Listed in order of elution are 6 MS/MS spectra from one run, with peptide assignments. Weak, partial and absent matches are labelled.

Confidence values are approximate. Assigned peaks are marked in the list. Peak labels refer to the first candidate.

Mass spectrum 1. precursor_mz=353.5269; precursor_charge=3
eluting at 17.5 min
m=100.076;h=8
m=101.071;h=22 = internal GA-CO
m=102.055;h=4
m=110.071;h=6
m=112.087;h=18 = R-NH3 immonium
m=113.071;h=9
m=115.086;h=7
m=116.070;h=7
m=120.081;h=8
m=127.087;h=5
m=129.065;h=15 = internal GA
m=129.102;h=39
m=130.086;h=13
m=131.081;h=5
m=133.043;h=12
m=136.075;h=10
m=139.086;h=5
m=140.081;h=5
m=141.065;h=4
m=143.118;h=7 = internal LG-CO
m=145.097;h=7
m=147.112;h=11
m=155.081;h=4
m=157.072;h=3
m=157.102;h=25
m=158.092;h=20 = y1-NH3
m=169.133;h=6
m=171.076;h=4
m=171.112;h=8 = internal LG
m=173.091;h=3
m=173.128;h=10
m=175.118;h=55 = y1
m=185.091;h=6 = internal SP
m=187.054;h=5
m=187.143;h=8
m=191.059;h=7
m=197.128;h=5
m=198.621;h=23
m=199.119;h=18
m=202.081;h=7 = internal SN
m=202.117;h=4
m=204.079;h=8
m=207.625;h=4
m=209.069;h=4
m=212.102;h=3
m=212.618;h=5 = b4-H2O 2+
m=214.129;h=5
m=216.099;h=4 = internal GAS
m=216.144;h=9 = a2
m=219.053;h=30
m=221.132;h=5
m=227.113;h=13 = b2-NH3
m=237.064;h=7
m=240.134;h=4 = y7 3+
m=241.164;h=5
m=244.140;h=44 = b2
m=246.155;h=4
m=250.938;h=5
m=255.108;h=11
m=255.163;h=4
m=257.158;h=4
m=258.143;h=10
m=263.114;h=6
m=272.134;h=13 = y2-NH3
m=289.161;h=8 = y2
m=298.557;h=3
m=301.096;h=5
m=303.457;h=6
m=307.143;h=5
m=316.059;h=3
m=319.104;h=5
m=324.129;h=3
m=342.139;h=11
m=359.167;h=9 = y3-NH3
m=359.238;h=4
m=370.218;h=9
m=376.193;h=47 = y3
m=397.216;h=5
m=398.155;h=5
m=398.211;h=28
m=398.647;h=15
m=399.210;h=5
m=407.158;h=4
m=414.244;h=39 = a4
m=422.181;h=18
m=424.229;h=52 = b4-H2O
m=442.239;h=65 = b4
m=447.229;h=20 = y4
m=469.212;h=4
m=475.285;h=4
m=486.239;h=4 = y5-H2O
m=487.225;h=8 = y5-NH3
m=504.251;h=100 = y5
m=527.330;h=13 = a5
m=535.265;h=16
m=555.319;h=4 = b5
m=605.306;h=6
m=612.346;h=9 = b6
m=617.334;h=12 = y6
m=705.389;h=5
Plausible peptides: {"RSPTLGASNR": "99%"}
Modifications: none
Formula: C42H75N17O15
Monoisotopic mass: 1057.5629 Da
Cleavages seen: 8 of 9
From protein: Myeloperoxidase (MPO, P05164)
Taxon: Homo sapiens

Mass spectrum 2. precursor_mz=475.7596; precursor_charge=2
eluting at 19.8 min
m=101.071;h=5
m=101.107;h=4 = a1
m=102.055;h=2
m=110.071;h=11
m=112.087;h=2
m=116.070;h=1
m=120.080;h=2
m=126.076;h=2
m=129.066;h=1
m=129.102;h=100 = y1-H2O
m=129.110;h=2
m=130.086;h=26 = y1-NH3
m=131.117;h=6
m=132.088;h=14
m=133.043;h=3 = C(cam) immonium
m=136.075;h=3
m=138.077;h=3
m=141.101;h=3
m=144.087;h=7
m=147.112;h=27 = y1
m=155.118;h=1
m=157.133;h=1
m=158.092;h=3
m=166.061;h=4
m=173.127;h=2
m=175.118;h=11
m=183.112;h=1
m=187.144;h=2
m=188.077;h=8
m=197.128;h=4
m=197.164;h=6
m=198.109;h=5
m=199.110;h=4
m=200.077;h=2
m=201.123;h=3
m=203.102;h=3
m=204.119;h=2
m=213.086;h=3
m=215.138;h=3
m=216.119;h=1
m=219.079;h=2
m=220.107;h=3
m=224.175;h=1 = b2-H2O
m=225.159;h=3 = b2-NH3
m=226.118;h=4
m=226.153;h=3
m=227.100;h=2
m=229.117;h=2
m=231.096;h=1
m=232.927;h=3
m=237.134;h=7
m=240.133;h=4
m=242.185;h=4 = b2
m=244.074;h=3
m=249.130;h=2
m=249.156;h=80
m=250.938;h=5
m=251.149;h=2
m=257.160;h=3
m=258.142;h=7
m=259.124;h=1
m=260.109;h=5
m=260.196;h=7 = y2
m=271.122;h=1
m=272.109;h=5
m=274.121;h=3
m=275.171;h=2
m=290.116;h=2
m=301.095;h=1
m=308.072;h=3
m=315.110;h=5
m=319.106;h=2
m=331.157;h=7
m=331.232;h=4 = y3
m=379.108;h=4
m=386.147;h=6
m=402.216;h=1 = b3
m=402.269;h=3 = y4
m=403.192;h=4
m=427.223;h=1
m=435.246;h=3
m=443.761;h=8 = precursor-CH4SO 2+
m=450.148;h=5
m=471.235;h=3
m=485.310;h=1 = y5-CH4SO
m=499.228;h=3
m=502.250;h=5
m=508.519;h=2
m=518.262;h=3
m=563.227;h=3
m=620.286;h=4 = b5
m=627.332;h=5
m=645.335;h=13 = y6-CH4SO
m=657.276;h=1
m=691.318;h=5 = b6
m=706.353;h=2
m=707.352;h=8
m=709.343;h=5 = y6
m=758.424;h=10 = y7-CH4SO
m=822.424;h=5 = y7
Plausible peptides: {"KLC[Carbamidomethyl]M[Oxidation]AALK": "99%"}
Modifications: carbamidomethylation on C3 and oxidation on M4
Formula: C40H75N11O11S2
Monoisotopic mass: 949.5089 Da
Cleavages seen: 7 of 7

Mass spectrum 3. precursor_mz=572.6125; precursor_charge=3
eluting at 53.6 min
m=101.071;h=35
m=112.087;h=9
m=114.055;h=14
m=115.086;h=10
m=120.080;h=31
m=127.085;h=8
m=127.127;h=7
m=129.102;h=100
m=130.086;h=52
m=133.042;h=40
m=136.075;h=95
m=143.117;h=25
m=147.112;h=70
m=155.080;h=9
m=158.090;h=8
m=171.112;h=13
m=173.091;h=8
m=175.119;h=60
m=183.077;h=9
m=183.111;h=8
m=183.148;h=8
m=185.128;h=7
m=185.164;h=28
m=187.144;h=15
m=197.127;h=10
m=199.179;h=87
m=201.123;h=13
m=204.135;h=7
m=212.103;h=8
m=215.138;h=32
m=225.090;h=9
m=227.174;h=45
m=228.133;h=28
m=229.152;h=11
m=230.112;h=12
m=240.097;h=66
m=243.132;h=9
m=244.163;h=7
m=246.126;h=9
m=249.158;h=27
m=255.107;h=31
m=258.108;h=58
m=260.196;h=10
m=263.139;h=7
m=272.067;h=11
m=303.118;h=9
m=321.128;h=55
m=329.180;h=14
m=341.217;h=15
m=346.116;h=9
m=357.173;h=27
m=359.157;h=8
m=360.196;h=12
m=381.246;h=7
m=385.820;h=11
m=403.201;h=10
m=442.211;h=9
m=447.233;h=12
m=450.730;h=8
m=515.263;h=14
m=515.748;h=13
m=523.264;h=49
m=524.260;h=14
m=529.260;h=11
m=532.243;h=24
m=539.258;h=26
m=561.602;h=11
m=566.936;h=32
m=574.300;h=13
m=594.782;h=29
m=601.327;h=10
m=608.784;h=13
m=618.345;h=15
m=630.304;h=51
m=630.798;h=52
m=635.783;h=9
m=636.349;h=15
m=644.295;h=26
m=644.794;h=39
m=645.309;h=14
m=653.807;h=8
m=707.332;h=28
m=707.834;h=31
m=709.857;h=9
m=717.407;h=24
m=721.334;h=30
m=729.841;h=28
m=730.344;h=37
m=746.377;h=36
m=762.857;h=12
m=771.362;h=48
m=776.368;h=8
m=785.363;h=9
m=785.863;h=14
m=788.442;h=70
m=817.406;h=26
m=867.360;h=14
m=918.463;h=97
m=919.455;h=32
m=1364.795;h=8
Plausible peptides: no confident match

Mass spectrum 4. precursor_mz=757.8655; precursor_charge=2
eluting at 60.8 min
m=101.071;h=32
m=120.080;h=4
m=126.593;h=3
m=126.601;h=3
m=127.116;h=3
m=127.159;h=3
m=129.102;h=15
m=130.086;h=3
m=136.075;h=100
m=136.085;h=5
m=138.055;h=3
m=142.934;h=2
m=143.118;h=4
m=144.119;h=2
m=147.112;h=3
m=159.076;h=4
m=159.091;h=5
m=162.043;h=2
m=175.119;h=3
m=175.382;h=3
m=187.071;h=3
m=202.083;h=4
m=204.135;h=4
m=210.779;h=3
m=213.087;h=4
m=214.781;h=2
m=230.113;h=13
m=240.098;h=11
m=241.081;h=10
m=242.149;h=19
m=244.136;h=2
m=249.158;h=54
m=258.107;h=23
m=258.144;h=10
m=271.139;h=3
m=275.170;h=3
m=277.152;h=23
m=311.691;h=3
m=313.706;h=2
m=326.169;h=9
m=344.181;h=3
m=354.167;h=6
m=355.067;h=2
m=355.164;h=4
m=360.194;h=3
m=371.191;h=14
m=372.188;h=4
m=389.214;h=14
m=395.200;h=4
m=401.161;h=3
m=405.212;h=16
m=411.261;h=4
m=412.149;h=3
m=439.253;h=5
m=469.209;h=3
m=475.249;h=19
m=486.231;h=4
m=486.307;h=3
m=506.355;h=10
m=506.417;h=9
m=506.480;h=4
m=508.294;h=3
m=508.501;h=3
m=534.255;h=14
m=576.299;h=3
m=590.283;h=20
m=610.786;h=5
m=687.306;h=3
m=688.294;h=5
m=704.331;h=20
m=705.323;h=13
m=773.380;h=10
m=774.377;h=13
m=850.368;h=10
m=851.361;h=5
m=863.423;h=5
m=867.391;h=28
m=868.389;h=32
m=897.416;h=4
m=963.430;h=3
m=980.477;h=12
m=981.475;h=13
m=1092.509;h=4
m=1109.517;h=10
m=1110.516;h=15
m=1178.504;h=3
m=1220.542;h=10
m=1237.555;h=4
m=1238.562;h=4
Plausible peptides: no confident match
A peptide near this m/z would explain some peaks: YLQEIYNSNNQK/2 at m/z 757.36, with y1 147.112, y2 275.170, b2 277.152, y3 389.214, b3 405.212, b4 534.255, y6 704.331, y7 867.391, y8 980.477, y9 1109.517

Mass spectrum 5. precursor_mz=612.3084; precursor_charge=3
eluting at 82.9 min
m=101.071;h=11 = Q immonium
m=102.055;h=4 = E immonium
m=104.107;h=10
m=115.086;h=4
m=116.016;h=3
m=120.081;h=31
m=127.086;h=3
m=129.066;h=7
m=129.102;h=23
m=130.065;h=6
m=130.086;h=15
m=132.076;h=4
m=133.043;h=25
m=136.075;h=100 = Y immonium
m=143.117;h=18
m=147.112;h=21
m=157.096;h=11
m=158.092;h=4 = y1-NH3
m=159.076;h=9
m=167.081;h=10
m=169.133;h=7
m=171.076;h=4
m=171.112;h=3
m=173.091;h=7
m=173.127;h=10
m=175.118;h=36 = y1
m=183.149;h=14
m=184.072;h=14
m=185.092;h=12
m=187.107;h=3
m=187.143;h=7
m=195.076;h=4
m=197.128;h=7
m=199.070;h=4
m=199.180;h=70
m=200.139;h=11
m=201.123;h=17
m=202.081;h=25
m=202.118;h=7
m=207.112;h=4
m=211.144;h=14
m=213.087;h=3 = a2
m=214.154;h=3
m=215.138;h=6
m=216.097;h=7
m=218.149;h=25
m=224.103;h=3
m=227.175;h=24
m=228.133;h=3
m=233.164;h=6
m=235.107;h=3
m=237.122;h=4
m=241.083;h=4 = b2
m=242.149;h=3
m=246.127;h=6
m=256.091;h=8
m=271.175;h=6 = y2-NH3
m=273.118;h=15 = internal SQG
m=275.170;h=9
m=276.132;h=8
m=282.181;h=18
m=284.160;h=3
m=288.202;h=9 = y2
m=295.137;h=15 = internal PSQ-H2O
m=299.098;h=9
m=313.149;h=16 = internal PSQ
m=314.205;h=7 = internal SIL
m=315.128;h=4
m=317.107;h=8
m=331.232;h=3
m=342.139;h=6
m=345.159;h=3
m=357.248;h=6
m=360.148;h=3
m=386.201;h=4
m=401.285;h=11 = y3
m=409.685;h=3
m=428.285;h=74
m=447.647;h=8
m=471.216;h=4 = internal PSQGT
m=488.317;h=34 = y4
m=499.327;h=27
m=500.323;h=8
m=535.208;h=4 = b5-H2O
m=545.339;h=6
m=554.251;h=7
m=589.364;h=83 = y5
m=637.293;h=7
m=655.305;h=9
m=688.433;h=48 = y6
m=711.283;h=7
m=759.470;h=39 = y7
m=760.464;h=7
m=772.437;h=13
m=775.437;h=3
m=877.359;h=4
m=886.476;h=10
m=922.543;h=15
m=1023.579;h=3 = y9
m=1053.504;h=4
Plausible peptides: {"[Gln->pyro-Glu]-QEPSQGTTTYAVTSILR": "99%"}
Modifications: cyclisation to pyroglutamate on the N-terminus
Formula: C79H127N21O29
Monoisotopic mass: 1833.9109 Da
Cleavages seen: 9 of 16

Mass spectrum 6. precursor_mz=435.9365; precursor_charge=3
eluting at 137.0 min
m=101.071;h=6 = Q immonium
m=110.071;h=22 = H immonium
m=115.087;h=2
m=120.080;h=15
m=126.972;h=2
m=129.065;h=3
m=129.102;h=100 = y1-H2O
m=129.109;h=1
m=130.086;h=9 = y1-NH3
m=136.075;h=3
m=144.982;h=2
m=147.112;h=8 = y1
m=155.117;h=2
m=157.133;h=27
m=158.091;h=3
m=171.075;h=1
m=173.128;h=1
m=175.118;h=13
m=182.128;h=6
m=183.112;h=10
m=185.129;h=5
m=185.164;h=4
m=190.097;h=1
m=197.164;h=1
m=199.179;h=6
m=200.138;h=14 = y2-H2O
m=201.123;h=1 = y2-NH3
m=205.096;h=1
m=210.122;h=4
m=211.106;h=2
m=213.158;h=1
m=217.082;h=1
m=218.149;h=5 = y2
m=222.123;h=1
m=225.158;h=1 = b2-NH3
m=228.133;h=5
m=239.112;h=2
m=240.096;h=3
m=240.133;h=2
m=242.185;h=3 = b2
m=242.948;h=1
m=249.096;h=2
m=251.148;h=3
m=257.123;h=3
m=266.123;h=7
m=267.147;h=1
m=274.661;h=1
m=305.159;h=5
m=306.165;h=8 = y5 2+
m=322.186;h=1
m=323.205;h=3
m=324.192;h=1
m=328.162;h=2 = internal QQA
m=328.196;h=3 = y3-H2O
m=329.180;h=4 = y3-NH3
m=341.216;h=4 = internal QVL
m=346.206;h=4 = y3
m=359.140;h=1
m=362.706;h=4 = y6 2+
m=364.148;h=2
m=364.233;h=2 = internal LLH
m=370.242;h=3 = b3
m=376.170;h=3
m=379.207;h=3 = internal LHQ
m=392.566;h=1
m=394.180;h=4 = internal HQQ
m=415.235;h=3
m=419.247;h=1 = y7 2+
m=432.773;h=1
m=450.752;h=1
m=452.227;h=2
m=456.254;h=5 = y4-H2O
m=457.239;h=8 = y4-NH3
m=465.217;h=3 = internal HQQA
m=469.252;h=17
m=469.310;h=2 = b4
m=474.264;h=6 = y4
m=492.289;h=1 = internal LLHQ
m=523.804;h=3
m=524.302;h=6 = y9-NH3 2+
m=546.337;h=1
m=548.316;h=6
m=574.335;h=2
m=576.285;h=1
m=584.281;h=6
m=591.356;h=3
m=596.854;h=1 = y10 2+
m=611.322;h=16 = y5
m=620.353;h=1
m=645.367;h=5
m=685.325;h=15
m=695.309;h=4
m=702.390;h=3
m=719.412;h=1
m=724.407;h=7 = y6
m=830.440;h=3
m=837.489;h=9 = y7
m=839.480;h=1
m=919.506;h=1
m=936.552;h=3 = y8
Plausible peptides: {"LKQVLLHQQAK": "99%"}
Modifications: none
Formula: C59H104N18O15
Monoisotopic mass: 1304.7929 Da
Cleavages seen: 10 of 10
From protein: Lactotransferrin (LTF, P02788)
Taxon: Homo sapiens

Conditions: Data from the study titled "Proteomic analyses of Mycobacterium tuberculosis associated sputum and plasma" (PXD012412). Species listed for the study: Mycobacterium tuberculosis and Homo sapiens. Proteins digested by filter-aided sample preparation (FASP) with trypsin; shotgun LC-MS/MS on an Ultimate 3000 nano-LC coupled to a Q Exactive mass spectrometer, data-dependent acquisition. Recorded for this sample: extract: FASP tryptic digest. Digestion of the proteins employed trypsin. These are HCD spectra acquired on Q Exactive.